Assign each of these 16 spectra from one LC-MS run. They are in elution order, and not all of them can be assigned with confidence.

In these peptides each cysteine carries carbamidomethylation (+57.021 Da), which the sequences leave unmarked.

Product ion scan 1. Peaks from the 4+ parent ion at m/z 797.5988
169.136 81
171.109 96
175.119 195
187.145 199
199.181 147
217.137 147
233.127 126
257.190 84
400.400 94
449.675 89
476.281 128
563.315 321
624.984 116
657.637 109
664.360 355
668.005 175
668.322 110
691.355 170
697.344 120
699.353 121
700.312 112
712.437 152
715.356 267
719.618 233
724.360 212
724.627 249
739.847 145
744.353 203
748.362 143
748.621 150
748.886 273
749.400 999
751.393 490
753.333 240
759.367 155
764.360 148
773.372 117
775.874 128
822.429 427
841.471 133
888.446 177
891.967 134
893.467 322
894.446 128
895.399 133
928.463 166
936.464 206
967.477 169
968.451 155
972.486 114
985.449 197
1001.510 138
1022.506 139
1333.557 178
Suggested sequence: ERKPS[Phospho]GGS[Phospho]S[Phospho]KGTSRPGTPSAEAASTSSTLR - possible, 50% / something unlisted - possible, 50%
Fragment matches: 175.12 -> y1; 476.28 -> y4; 563.32 -> y5; 664.36 -> y6; 751.39 -> y7; 822.43 -> y8; 893.47 -> y9; 1022.51 -> y10; 888.45 -> y18(2+); 967.48 -> y20(2+)

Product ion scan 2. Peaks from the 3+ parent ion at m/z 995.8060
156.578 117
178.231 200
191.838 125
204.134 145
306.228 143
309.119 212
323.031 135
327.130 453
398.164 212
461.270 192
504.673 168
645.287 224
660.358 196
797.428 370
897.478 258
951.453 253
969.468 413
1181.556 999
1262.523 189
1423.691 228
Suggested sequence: QS[Phospho]QAQSKPTTPEKAELPN[Deamidated]GDHAQSGLGK - probable, 90%
Monoisotopic mass: 2984.3877 Da | Precursor mass error: +2.8 ppm | Bond coverage: 8 of 27 | Source protein: Brefeldin A-inhibited guanine nucleotide-exchange protein 2 (Arfgef2, A2A5R2) | Stretches of unproven order: Q1-A14, E15-L16, G19-D20, A22-Q23, S24-L26, G27-K28
Fragment matches: 204.13 -> y2; 461.27 -> y5; 660.36 -> y7; 797.43 -> y8; 969.47 -> y10; 1181.56 -> y12; 1423.69 -> y14; 951.45 -> b17(2+)

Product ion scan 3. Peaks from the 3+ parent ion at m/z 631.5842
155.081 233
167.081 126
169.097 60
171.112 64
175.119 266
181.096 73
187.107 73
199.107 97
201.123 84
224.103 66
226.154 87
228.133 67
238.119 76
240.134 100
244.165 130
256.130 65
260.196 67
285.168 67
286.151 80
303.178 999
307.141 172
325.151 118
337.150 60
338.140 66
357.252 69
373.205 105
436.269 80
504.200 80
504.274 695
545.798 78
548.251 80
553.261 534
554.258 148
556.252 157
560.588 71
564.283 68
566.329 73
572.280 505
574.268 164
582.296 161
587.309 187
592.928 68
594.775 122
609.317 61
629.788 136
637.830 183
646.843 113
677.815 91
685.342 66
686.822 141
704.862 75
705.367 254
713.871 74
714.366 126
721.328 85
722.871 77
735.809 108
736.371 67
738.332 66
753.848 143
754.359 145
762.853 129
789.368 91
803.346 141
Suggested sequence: GPTS[Phospho]PST[Phospho]PRIS[Phospho]PGDQR - probable, 95%
Monoisotopic mass: 1891.7268 Da | Precursor mass error: +2.1 ppm | Bond coverage: 8 of 15 | Source protein: Neural proliferation differentiation and control protein 1 (Npdc1, Q64322) | Stretches of unproven order: G1-P2, P5-T7, P8-S11, G13-D14
Fragment matches: 175.12 -> y1; 303.18 -> y2; 238.12 -> y4(2+); 572.28 -> y5; 553.26 -> y9(2+); 735.81 -> y12(2+); 155.08 -> b2; 256.13 -> b3; 285.17 -> y2-H2O; 286.15 -> y2-NH3; 504.27 -> y9-H3PO4(2+); 594.78 -> y10-H3PO4(2+); 686.82 -> y12-H3PO4(2+); 325.15 -> b4-H3PO4; 228.13 -> a3; 171.11 -> internal PT-CO; 181.10 -> internal PT-H2O; 199.11 -> internal PT

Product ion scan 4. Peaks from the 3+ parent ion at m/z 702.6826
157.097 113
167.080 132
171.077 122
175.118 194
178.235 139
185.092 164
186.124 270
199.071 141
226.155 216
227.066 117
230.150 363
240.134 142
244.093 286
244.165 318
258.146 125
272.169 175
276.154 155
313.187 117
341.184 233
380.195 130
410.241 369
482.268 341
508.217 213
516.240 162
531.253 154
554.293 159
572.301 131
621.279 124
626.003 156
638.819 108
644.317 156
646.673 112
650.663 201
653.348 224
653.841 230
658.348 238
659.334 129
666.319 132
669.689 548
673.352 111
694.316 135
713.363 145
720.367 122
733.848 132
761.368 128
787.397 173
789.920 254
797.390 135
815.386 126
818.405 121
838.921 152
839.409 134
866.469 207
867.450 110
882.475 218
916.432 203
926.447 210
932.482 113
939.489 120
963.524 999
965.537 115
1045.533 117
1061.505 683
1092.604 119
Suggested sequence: DQGKSEGITKPSLQQPS[Phospho]PK picked at isotope +1 - confident, 98%
Monoisotopic mass: 2104.0202 Da | Bond coverage: 8 of 18 | Source protein: Protein piccolo (Pclo, Q9QYX7) | Stretches of unproven order: D1-Q2, G3-K4, E6-I8, P11-Q15, P16-S17, P18-K19
Fragment matches: 244.17 -> y2; 508.22 -> y4; 1061.51 -> y9; 531.25 -> y9(2+); 838.92 -> y15(2+); 244.09 -> b2; 516.24 -> b5; 815.39 -> b8; 916.43 -> b9; 226.16 -> y2-H2O; 313.19 -> y3-H3PO4; 157.10 -> y3-H3PO4(2+); 410.24 -> y4-H3PO4; 866.47 -> y8-H3PO4; 963.52 -> y9-H3PO4; 482.27 -> y9-H3PO4(2+); 789.92 -> y15-H3PO4(2+); 882.48 -> y17-H3PO4(2+); 227.07 -> b2-NH3; 787.40 -> a8; 669.69 -> p-H3PO4(3+); 167.08 -> internal PS-H2O; 185.09 -> internal PS; 186.12 -> internal GK; 230.15 -> internal TK; 554.29 -> internal PSLQQ

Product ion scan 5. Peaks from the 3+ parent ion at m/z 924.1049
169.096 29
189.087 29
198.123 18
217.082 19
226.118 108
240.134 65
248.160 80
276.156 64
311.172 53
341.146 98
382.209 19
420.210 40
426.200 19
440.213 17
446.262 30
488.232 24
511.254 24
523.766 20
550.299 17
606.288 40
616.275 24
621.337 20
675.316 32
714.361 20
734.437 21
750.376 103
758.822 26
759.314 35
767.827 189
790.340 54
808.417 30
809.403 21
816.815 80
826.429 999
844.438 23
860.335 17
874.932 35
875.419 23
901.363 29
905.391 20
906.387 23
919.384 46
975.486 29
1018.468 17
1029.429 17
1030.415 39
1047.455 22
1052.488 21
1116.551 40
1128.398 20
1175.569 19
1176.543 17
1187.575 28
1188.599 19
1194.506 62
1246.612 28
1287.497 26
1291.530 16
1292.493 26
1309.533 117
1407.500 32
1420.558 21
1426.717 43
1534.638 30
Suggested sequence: APAAPAAAEPQAEAPAAAASSEQS[Phospho]VAVKE - possible, 40% / APAAPAAAEPQAEAPAAAAS[Phospho]SEQSVAVKE - unlikely, 25% / APAAPAAAEPQAEAPAAAASS[Phospho]EQSVAVKE - unlikely, 25%
Source protein: Brain acid soluble protein 1 (Basp1, Q91XV3)
Fragment matches, assuming the first: 276.16 -> y2; 446.26 -> y4; 169.10 -> b2; 240.13 -> b3; 311.17 -> b4; 550.30 -> b7; 621.34 -> b8; 750.38 -> b9; 975.49 -> b11; 1175.57 -> b13; 1246.61 -> b14; 1116.55 -> y11-H3PO4; 1426.72 -> y15-H3PO4

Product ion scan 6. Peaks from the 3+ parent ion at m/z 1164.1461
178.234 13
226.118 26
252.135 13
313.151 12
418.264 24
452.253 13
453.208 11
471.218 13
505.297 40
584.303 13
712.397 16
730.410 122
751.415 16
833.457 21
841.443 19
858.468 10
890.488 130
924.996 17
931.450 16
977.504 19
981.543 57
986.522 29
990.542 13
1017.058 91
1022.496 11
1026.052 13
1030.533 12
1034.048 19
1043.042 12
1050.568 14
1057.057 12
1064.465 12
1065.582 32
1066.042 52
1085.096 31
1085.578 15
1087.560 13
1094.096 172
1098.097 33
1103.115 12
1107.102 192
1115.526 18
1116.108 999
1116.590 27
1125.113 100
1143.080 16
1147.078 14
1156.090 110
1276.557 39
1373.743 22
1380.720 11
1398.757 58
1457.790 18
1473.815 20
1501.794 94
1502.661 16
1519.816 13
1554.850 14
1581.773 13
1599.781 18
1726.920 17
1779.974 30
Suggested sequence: LQGEHS[Phospho]QN[Deamidated]GEEEEAEIQPQPDGEESISDAEK - unlikely, 35% / LQGEHS[Phospho]QNGEEEEAEIQPQ[Deamidated]PDGEESISDAEK - unlikely, 15% / something unlisted - possible, 50%
Fragment matches, assuming the first: 1064.47 -> y10; 1276.56 -> y12

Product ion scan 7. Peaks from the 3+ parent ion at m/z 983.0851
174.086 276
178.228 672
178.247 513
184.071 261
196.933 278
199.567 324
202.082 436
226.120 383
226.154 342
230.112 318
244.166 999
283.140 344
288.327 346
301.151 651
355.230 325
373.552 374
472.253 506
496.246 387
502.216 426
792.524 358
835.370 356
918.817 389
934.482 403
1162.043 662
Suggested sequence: NSVQS[Phospho]GES[Phospho]DSDEEEESREPPIKLPK picked at isotope +1 - unlikely, 15% / NSVQSGES[Phospho]DS[Phospho]DEEEESREPPIKLPK picked at isotope +1 - unlikely, 15% / NSVQS[Phospho]GESDS[Phospho]DEEEESREPPIKLPK picked at isotope +1 - unlikely, 10% / NSVQSGES[Phospho]DSDEEEES[Phospho]REPPIKLPK picked at isotope +1 - unlikely, 5% / something unlisted - possible, 55%
Fragment matches, assuming the first: 244.17 -> y2; 792.52 -> y7; 202.08 -> b2; 301.15 -> b3; 226.15 -> y2-H2O; 184.07 -> b2-H2O; 283.14 -> b3-H2O; 174.09 -> a2

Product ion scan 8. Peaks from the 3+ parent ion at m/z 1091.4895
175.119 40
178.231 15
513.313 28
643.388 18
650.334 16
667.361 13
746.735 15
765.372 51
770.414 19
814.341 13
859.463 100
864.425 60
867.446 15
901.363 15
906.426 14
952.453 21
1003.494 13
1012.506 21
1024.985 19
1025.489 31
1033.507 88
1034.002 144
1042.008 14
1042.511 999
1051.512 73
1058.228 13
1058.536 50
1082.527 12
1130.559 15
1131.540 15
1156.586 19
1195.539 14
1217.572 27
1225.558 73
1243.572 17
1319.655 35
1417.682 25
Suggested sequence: GDADTRTNSPDLDSQS[Phospho]LSLSSGTDQEPLQR picked at isotope +2 - unlikely, 35% / GDADTRTNSPDLDS[Phospho]QSLSLSSGTDQEPLQR picked at isotope +2 - unlikely, 30% / GDADTRTNS[Phospho]PDLDSQSLSLSSGTDQEPLQR picked at isotope +2 - unlikely, 15% / GDADTRTNSPDLDSQSLS[Phospho]LSSGTDQEPLQR picked at isotope +2 - unlikely, 5% / something unlisted - unlikely, 15%
Source protein: Actin-binding LIM protein 2 (Ablim2, Q8BL65)
Fragment matches, assuming the first: 175.12 -> y1; 513.31 -> y4; 770.41 -> y6; 1217.57 -> y11; 1417.68 -> y13; 864.43 -> y16-H3PO4(2+); 901.36 -> b9-NH3

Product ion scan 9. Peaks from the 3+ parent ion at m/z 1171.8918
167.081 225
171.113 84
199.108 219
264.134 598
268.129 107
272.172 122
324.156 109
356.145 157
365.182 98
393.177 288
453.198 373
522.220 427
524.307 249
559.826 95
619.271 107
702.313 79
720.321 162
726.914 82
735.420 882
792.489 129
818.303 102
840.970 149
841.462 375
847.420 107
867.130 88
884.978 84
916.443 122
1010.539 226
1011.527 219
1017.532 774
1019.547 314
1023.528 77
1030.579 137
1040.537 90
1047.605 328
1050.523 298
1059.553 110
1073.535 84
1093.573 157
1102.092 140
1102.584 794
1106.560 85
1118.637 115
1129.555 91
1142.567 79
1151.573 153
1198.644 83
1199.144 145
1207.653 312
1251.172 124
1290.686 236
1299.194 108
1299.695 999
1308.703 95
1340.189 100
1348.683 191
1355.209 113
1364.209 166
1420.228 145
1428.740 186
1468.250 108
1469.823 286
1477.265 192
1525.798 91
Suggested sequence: TPSPPEEPS[Phospho]PLPSPT[Phospho]ASPN[Deamidated]HTLAPASPAPVRPR - probable, 90%
Monoisotopic mass: 3512.6378 Da | Precursor mass error: +4.5 ppm | Bond coverage: 9 of 32 | Stretches of unproven order: T1-P2, S3-L11, P12-A16, P18-N19, H20-L22, P24-S26, P27-R31, P32-R33
Fragment matches: 272.17 -> y2; 792.49 -> y7; 1047.61 -> y10; 524.31 -> y10(2+); 1118.64 -> y11; 559.83 -> y11(2+); 1469.82 -> y14; 735.42 -> y14(2+); 841.46 -> y16(2+); 884.98 -> y17(2+); 1151.57 -> y22(2+); 199.11 -> b2; 1030.58 -> y10-NH3; 726.91 -> y14-NH3(2+); 1010.54 -> y20-H3PO4(2+); 1050.52 -> y20-H2O(2+); 1102.58 -> y22-H3PO4(2+); 1142.57 -> y22-H2O(2+); 1207.65 -> y24-H3PO4(2+); 268.13 -> b3-H2O; 365.18 -> b4-H2O; 720.32 -> b7-H2O; 171.11 -> a2; 324.16 -> internal PPE; 356.15 -> internal PEE; 453.20 -> internal PPEE

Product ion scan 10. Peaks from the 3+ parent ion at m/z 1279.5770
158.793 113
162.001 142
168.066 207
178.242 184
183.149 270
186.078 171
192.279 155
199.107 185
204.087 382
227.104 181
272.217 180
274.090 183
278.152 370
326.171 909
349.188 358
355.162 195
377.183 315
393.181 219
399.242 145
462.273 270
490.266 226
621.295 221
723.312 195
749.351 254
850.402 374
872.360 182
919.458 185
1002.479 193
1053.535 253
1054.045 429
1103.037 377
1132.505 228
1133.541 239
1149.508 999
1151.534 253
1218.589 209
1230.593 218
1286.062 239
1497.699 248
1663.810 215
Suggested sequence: EPAPLN[Deamidated]GS[Phospho]AAELPATKEENQTGPTTTPSDTQDLDMK picked at isotope +1 - likely, 65% / EPAPLNGSAAELPATKEENQTGPTTT[Phospho]PSDTQDLDMK picked at isotope +2 - unlikely, 10% / something unlisted - unlikely, 25%
Fragment matches, assuming the first: 278.15 -> y2; 393.18 -> y3; 621.30 -> y5; 749.35 -> y6; 850.40 -> y7; 1149.51 -> y10; 227.10 -> b2; 1132.51 -> y10-NH3; 377.18 -> b4-H2O; 490.27 -> b5-H2O; 1133.54 -> b12-H3PO4; 1230.59 -> b13-H3PO4; 199.11 -> a2; 326.17 -> internal PLN[Deamidated]

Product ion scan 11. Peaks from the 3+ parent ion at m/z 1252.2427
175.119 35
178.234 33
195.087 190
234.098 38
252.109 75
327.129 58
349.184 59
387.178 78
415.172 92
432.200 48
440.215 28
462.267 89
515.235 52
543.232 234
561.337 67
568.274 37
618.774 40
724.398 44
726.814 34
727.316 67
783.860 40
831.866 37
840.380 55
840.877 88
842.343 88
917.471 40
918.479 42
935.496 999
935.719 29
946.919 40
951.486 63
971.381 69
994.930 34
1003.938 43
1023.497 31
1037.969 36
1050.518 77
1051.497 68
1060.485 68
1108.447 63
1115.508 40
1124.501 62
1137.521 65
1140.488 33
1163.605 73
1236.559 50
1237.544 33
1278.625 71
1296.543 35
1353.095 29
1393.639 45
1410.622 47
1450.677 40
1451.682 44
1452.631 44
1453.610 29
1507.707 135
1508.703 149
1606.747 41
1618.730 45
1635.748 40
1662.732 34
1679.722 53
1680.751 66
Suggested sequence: HGGYQPSDEHKTDLN[Deamidated]PDNLQGGDDLDPNYVLSSR - possible, 55% / HGGYQPSDEHKTDLNPDN[Deamidated]LQGGDDLDPNYVLSSR - unlikely, 35%
Source protein: Creatine kinase B-type (Ckb, Q04447)
Fragment matches, assuming the first: 175.12 -> y1; 349.18 -> y3; 462.27 -> y4; 561.34 -> y5; 724.40 -> y6; 935.50 -> y8; 1050.52 -> y9; 1163.61 -> y10; 1278.63 -> y11; 1393.64 -> y12; 1450.68 -> y13; 1507.71 -> y14; 1635.75 -> y15; 1037.97 -> y19(2+); 1606.75 -> y29(2+); 195.09 -> b2; 252.11 -> b3; 415.17 -> b4; 543.23 -> b5; 727.32 -> b7; 842.34 -> b8; 971.38 -> b9; 1108.45 -> b10; 1236.56 -> b11; 618.77 -> b11(2+); 1452.63 -> b13; 726.81 -> b13(2+); 1680.75 -> b15; 840.88 -> b15(2+); 946.92 -> b17(2+); 1003.94 -> b18(2+); 1060.49 -> b19(2+); 1124.50 -> b20(2+); 1296.54 -> b24(2+); 1353.10 -> b25(2+); 1410.62 -> b26(2+); 917.47 -> y8-H2O; 918.48 -> y8-NH3; 1618.73 -> y15-NH3; 234.10 -> b3-H2O; 1662.73 -> b15-H2O; 831.87 -> b15-H2O(2+); 994.93 -> b18-H2O(2+); 1115.51 -> b20-H2O(2+); 387.18 -> a4; 515.24 -> a5; 327.13 -> internal PDN; 440.22 -> internal PDNL; 568.27 -> internal PDNLQ; 1451.68 -> y13 isotope; 1508.70 -> y14 isotope

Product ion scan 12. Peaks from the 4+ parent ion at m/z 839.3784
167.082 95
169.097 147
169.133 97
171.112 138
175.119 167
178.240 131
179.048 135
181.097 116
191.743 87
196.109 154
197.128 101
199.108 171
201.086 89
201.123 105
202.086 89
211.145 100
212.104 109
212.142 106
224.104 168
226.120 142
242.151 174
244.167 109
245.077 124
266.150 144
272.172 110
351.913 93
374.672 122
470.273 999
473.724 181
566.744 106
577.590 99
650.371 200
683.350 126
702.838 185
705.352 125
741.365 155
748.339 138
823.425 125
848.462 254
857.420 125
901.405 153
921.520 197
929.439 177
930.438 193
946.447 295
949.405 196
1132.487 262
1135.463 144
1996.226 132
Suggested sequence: S[Phospho]PGAFDMSGVGGSLAESVGSPPPAATPTPT[Phospho]PPTR picked at isotope +1 - unlikely, 35% / SPGAFDMSGVGGS[Phospho]LAESVGSPPPAATPTPT[Phospho]PPTR picked at isotope +1 - unlikely, 10% / SPGAFDMSGVGGSLAESVGS[Phospho]PPPAATPTPT[Phospho]PPTR picked at isotope +1 - unlikely, 10% / something unlisted - possible, 45%
Fragment matches, assuming the first: 175.12 -> y1; 470.27 -> y4; 748.34 -> y6; 374.67 -> y6(2+); 946.45 -> y8; 473.72 -> y8(2+); 650.37 -> y6-H3PO4; 848.46 -> y8-H3PO4; 167.08 -> b2-H3PO4; 224.10 -> b3-H3PO4; 1132.49 -> b13-H3PO4; 226.12 -> internal PGA; 266.15 -> internal PPA

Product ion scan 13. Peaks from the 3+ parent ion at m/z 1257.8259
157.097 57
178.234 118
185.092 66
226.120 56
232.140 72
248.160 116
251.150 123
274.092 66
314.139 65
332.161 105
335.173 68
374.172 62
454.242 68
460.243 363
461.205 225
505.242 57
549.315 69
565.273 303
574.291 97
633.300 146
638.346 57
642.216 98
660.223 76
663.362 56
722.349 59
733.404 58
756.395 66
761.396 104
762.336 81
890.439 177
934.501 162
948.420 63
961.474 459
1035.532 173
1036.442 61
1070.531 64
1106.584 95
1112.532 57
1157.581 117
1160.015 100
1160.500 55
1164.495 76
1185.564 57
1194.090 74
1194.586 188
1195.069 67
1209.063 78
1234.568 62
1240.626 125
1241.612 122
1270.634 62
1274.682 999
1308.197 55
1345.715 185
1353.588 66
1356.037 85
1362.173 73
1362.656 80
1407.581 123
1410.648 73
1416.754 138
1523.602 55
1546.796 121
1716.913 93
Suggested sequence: S[Phospho]SDSWDVWGSGSASNNKNSNSDGWESWEGASGEGR picked at isotope +2 - unlikely, 15% / SSDSWDVWGSGSASNNKNS[Phospho]N[Deamidated]SDGWESWEGASGEGR picked at isotope +1 - unlikely, 5% / SSDS[Phospho]WDVWGSGSASNNKNSNSDGWESWEGASGEGR picked at isotope +2 - unlikely, 5% / SSDSWDVWGSGSASNNKN[Deamidated]S[Phospho]NSDGWESWEGASGEGR picked at isotope +1 - unlikely, 5% / something unlisted - likely, 70%
Fragment matches, assuming the first: 232.14 -> y2; 505.24 -> y5; 633.30 -> y7; 762.34 -> y8; 948.42 -> y9; 1164.50 -> y11; 1407.58 -> y13; 660.22 -> b6-H3PO4

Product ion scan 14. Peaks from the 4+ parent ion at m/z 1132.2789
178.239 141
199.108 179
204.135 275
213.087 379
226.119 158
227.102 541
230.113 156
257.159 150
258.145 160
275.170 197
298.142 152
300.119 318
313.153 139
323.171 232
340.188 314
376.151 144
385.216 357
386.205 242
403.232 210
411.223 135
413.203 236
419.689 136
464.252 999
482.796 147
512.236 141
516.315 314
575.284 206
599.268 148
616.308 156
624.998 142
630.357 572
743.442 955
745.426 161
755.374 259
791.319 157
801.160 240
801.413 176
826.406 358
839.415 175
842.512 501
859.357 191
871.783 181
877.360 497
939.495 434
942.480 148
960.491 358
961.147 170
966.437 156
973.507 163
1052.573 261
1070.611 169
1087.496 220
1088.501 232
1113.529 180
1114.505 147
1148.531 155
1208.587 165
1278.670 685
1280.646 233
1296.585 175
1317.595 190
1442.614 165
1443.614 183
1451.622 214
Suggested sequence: IT[Phospho]DFGMCKENVFPGSTTRTFCGTPDYIAPEIIAYQPYGK picked at isotope +1 - unlikely, 25% / ITDFGMCKENVFPGSTTRTFCGTPDY[Phospho]IAPEIIAYQPYGK picked at isotope +1 - unlikely, 15% / ITDFGMCKENVFPGSTTRTFCGT[Phospho]PDYIAPEIIAYQPYGK picked at isotope +1 - unlikely, 10% / something unlisted - possible, 50%
Fragment matches, assuming the first: 204.14 -> y2; 464.25 -> y4; 755.37 -> y6; 826.41 -> y7; 939.50 -> y8; 1052.57 -> y9; 1278.67 -> y11; 1280.65 -> y22(2+); 575.28 -> y5-NH3; 298.14 -> internal APE; 340.19 -> internal PEI; 376.15 -> internal PDY; 411.22 -> internal IAPE

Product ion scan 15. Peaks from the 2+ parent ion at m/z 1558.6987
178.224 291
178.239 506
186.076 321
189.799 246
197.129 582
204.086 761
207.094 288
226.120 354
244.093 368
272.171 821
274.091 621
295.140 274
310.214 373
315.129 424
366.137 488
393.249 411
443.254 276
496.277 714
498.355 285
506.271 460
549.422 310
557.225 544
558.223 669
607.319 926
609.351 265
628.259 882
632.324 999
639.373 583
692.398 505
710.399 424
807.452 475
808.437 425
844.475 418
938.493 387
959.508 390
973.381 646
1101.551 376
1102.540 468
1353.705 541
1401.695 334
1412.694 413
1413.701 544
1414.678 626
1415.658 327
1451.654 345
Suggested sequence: ADLPVITIDPAS[Phospho]PQS[Phospho]PES[Phospho]VDLVNEELK - likely, 70% / something unlisted - unlikely, 30%
Fragment matches: 632.32 -> y5; 844.48 -> y7; 959.51 -> y8; 1451.65 -> y12; 496.28 -> b5; 609.35 -> b6; 710.40 -> b7; 1353.71 -> y12-H3PO4; 692.40 -> b7-H2O; 310.21 -> internal LPV; 639.37 -> internal PVITID

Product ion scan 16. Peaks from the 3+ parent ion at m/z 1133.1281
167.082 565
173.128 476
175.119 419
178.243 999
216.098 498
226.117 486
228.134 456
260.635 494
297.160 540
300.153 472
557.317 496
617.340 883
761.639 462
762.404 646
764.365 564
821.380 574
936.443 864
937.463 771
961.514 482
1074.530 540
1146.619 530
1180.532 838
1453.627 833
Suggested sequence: none found

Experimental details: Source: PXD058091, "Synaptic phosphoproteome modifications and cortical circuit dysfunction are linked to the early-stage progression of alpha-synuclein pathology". Source species: Mus musculus. Digestion of the proteins employed trypsin. How were the spectra acquired? On Orbitrap Fusion Lumos, using HCD.